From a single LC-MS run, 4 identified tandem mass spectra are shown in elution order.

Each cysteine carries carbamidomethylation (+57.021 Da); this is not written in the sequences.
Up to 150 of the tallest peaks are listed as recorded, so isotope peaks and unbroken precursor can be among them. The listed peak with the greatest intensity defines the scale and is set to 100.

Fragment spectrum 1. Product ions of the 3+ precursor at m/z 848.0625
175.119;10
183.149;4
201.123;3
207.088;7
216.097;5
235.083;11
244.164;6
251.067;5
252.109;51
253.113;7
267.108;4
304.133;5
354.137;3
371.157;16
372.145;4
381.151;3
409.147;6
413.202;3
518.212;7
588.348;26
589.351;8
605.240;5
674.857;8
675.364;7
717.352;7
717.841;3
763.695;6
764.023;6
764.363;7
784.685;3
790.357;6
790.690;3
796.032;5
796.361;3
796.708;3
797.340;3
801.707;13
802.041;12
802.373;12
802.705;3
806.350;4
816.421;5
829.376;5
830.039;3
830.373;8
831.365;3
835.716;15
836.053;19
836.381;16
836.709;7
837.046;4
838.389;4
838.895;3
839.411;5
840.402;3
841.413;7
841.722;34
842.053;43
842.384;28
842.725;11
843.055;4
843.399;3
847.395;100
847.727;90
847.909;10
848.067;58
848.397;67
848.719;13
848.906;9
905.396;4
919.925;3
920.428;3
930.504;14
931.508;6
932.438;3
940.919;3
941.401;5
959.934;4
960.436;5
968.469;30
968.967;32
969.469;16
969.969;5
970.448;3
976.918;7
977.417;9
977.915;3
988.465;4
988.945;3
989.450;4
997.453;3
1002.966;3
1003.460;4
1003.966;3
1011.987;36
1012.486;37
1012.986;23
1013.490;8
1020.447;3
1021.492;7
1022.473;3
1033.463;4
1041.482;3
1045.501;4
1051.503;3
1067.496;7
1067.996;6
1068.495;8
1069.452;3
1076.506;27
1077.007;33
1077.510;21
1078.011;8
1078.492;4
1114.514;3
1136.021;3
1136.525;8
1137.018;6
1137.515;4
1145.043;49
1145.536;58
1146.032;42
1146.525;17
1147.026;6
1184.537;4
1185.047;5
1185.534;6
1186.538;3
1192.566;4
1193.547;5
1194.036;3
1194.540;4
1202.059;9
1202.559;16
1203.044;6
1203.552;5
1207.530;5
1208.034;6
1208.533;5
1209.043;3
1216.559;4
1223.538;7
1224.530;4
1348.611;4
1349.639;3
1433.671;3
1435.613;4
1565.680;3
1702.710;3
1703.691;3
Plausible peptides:
1) HNHESPGFNGDRFDNLDLATQR as its M+2 isotope (0.99)
Matched peaks:
- 175.119: y1
- 588.348: y5
- 930.504: y8
- 674.857: y11^2+
- 968.469: y17^2+
- 1011.987: y18^2+
- 1076.506: y19^2+
- 1145.043: y20^2+
- 763.695: y20^3+
- 1202.059: y21^2+
- 801.707: y21^3+
- 252.109: b2
- 518.212: b4
- 605.240: b5
- 976.918: b17^2+
- 1033.463: b18^2+
- 1067.496: y19-18^2+
- 1136.021: y20-18^2+
- 1136.525: y20-17^2+
- 1193.547: y21-17^2+
- 235.083: b2-17
- 371.157: b3-18
- 372.145: b3-17
- 841.722: precursor-17^3+
- 847.395: precursor^3+
- 267.108: int. HE
- 381.151: int. NHE
- 253.113: b2 M+1
- 589.351: y5 M+1
- 675.364: y11^2+ M+1
- 764.023: y20^3+ M+1
- 764.363: y20^3+ M+2
- 802.041: y21^3+ M+1
- 802.373: y21^3+ M+2
- 802.705: y21^3+ M+3
- 842.053: precursor-17^3+ M+1
- 842.384: precursor-17^3+ M+2
- 842.725: precursor-17^3+ M+3
- 847.727: precursor^3+ M+1
- 848.067: precursor^3+ M+2
- 848.397: precursor^3+ M+3
- 931.508: y8 M+1
- 968.967: y17^2+ M+1
- 969.469: y17^2+ M+2
- 969.969: y17^2+ M+3
- 977.417: b17^2+ M+1
- 977.915: b17^2+ M+2
- 1012.486: y18^2+ M+1
- 1012.986: y18^2+ M+2
- 1013.490: y18^2+ M+3
- 1067.996: y19-18^2+ M+1
- 1068.495: y19-18^2+ M+2
- 1077.007: y19^2+ M+1
- 1077.510: y19^2+ M+2
- 1078.011: y19^2+ M+3
- 1137.018: y20-17^2+ M+1
- 1137.515: y20-17^2+ M+2
- 1145.536: y20^2+ M+1
- 1146.032: y20^2+ M+2
- 1146.525: y20^2+ M+3
- 1202.559: y21^2+ M+1

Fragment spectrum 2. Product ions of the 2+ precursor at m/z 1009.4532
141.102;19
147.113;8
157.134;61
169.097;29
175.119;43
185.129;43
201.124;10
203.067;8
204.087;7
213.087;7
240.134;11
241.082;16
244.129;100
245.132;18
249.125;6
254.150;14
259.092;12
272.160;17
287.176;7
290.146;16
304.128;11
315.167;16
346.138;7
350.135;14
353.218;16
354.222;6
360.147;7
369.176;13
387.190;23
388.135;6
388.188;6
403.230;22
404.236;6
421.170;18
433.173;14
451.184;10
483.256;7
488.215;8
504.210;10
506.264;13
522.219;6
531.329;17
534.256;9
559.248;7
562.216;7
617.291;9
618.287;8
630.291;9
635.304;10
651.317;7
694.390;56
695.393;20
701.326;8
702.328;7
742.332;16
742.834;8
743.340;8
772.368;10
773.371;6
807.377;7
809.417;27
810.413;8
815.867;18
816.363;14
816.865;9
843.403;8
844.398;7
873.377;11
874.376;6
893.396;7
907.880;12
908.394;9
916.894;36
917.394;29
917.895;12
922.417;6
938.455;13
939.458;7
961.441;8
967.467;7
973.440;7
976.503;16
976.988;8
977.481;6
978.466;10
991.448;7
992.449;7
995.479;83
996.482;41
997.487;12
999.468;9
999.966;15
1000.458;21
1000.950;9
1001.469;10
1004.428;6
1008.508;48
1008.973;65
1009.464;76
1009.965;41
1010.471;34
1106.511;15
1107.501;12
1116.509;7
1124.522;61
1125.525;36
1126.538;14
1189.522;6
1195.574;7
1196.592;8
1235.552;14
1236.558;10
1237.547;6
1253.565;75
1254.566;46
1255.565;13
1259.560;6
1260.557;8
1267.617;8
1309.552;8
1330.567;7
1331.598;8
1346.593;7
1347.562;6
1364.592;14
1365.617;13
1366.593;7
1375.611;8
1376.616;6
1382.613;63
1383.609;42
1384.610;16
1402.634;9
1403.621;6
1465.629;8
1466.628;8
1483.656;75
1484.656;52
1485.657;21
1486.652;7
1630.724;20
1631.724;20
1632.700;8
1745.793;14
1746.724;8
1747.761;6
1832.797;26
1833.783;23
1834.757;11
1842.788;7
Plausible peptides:
1) AISDFTEEEGEDYKLDR as its M+1 isotope (0.99)
Matched peaks:
- 175.119: y1
- 290.146: y2
- 403.230: y3
- 531.329: y4
- 694.390: y5
- 809.417: y6
- 938.455: y7
- 995.479: y8
- 1124.522: y9
- 1253.565: y10
- 1382.613: y11
- 1483.656: y12
- 742.332: y12^2+
- 1630.724: y13
- 815.867: y13^2+
- 873.377: y14^2+
- 1832.797: y15
- 916.894: y15^2+
- 973.440: y16^2+
- 185.129: b2
- 272.160: b3
- 387.190: b4
- 534.256: b5
- 635.304: b6
- 893.396: b8
- 1842.788: b16
- 1106.511: y9-18
- 1235.552: y10-18
- 618.287: y10-18^2+
- 1364.592: y11-18
- 254.150: b3-18
- 369.176: b4-18
- 617.291: b6-18
- 1004.428: b9-18
- 157.134: a2
- 506.264: a5
- 201.124: int. IS
- 203.067: int. SD
- 241.082: int. EE-18
- 249.125: int. FT
- 259.092: int. EE
- 350.135: int. SDF
- 388.135: int. EEE
- 451.184: int. SDFT
- 404.236: y3 M+1
- 695.393: y5 M+1
- 742.834: y12^2+ M+1
- 743.340: y12^2+ M+2
- 810.413: y6 M+1
- 816.363: y13^2+ M+1
- 816.865: y13^2+ M+2
- 917.394: y15^2+ M+1
- 917.895: y15^2+ M+2
- 939.458: y7 M+1
- 996.482: y8 M+1
- 997.487: y8 M+2
- 1125.525: y9 M+1
- 1126.538: y9 M+2
- 1236.558: y10-18 M+1
- 1254.566: y10 M+1
- 1255.565: y10 M+2
- 1383.609: y11 M+1
- 1384.610: y11 M+2
- 1484.656: y12 M+1
- 1485.657: y12 M+2
- 1486.652: y12 M+3
- 1631.724: y13 M+1

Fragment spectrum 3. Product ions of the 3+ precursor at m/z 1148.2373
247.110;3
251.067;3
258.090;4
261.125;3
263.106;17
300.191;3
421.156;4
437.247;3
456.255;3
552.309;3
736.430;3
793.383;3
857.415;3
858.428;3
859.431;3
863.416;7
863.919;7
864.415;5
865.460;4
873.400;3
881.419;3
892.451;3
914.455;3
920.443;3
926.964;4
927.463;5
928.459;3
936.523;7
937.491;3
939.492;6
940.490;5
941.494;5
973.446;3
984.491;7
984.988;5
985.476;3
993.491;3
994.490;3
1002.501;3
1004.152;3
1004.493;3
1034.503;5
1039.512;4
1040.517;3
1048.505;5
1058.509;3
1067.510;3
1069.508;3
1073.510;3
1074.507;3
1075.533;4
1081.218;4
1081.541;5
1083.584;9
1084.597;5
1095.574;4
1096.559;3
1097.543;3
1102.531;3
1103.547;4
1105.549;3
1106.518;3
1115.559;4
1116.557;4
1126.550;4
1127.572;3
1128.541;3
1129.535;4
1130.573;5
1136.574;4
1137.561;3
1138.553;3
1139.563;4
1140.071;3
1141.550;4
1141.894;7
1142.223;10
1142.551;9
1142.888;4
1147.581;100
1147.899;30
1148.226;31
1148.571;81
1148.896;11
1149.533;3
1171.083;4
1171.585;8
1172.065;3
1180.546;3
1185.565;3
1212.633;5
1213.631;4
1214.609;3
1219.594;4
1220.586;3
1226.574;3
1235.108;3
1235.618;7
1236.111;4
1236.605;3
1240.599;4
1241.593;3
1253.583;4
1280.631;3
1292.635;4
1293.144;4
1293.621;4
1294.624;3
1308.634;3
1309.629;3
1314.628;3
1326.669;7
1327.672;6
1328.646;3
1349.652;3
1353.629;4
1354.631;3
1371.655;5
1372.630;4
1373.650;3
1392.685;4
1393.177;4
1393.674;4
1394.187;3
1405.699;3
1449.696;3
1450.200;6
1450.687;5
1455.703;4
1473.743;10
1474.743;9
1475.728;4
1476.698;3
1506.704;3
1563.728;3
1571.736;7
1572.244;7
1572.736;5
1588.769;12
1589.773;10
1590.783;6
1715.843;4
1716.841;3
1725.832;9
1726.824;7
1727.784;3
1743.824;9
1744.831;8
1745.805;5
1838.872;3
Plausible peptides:
1) SLVDQN[+0.9840]SIDKHAFFLHDFNEFAELATYIR as its M+1 isotope (0.85)
2) other (0.15)
Matched peaks:
- 552.309: y4
- 736.430: y6
- 936.523: y8
- 1083.584: y9
- 1212.633: y10
- 1326.669: y11
- 1473.743: y12
- 1588.769: y13
- 1725.832: y14
- 863.416: y14^2+
- 1838.872: y15
- 993.491: y16^2+
- 1102.531: y18^2+
- 1171.083: y19^2+
- 1235.108: y20^2+
- 1292.635: y21^2+
- 1392.685: y23^2+
- 1450.200: y24^2+
- 1571.736: y26^2+
- 300.191: b3
- 858.428: b8
- 973.446: b9
- 1309.629: b12
- 927.463: b16^2+
- 1058.509: b18^2+
- 1253.583: b21^2+
- 1353.629: b23^2+
- 1308.634: y11-18
- 1455.703: y12-18
- 984.491: y16-18^2+
- 793.383: b14-18^2+
- 1106.518: b19-18^2+
- 1147.899: precursor^3+
- 859.431: b8 M+1
- 863.919: y14^2+ M+1
- 864.415: y14^2+ M+2
- 984.988: y16-18^2+ M+1
- 1084.597: y9 M+1
- 1148.226: precursor^3+ M+1
- 1171.585: y19^2+ M+1
- 1213.631: y10 M+1
- 1235.618: y20^2+ M+1
- 1236.111: y20^2+ M+2
- 1236.605: y20^2+ M+3
- 1293.144: y21^2+ M+1
- 1327.672: y11 M+1
- 1393.177: y23^2+ M+1
- 1393.674: y23^2+ M+2
- 1394.187: y23^2+ M+3
- 1474.743: y12 M+1
- 1572.244: y26^2+ M+1
- 1572.736: y26^2+ M+2
- 1589.773: y13 M+1
- 1590.783: y13 M+2
- 1726.824: y14 M+1

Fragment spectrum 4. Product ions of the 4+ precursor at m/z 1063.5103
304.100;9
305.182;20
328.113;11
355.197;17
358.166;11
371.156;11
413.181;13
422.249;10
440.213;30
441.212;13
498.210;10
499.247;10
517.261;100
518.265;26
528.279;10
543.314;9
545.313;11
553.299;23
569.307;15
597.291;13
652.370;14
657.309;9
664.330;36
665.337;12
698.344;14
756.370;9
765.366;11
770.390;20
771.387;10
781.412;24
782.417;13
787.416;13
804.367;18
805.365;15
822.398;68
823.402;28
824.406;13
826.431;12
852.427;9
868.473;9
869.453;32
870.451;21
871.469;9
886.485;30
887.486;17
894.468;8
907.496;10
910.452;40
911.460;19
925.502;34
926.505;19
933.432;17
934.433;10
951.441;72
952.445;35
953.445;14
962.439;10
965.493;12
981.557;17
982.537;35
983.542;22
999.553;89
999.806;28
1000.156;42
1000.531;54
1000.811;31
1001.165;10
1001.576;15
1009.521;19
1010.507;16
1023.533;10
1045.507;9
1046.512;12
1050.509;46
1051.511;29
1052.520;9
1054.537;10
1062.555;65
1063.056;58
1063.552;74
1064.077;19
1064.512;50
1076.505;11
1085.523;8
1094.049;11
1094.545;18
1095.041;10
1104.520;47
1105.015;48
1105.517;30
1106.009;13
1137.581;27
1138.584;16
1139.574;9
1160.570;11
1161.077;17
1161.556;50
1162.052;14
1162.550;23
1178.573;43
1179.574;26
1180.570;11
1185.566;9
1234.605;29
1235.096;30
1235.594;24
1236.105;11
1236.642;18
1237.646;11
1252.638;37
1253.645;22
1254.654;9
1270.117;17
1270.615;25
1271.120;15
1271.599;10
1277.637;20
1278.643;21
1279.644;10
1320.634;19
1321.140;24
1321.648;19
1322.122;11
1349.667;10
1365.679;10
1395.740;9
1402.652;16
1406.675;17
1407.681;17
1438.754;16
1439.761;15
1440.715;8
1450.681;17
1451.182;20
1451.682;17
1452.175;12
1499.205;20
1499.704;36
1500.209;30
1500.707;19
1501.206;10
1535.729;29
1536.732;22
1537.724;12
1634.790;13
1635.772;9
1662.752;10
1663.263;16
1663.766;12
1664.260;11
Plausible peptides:
1) GPDIDVTKVPDDPPYTAFLGNLSYDVDRDDIFEFFAGK as its M+2 isotope (0.90)
Matched peaks:
- 422.249: y4
- 569.307: y5
- 962.439: y16^2+
- 1104.520: y19^2+
- 1234.605: y21^2+
- 1270.117: y22^2+
- 1320.634: y23^2+
- 1450.681: y25^2+
- 1499.205: y26^2+
- 999.806: y26^3+
- 1076.505: y28^3+
- 1662.752: y29^2+
- 1365.679: y36^3+
- 498.210: b5
- 597.291: b6
- 698.344: b7
- 826.431: b8
- 925.502: b9
- 1137.581: b11
- 1349.667: b13
- 664.330: y11-17^2+
- 907.496: b9-18
- 328.113: int. PDD
- 926.505: b9 M+1
- 1105.015: y19^2+ M+1
- 1105.517: y19^2+ M+2
- 1106.009: y19^2+ M+3
- 1138.584: b11 M+1
- 1235.096: y21^2+ M+1
- 1235.594: y21^2+ M+2
- 1236.105: y21^2+ M+3
- 1270.615: y22^2+ M+1
- 1271.120: y22^2+ M+2
- 1321.140: y23^2+ M+1
- 1321.648: y23^2+ M+2
- 1451.182: y25^2+ M+1
- 1451.682: y25^2+ M+2
- 1452.175: y25^2+ M+3
- 1499.704: y26^2+ M+1
- 1500.209: y26^2+ M+2
- 1500.707: y26^2+ M+3
- 1663.263: y29^2+ M+1
- 1663.766: y29^2+ M+2
- 1664.260: y29^2+ M+3

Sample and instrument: Origin (species): Pocillopora acuta. Pools of 10 larvae extracted with TFA and neutralised with Tris, reduced (TCEP), alkylated (chloroacetamide), trypsin-digested and C18-desalted. NanoLC on CSH C18 with a 45 min gradient, Q Exactive HF, positive ESI, Top20 DDA. Experimental condition: material: whole larvae (pool of 10); time: planula larva. The proteins underwent trypsin digestion. Instrument used: Q Exactive HF. Fragmentation used: HCD.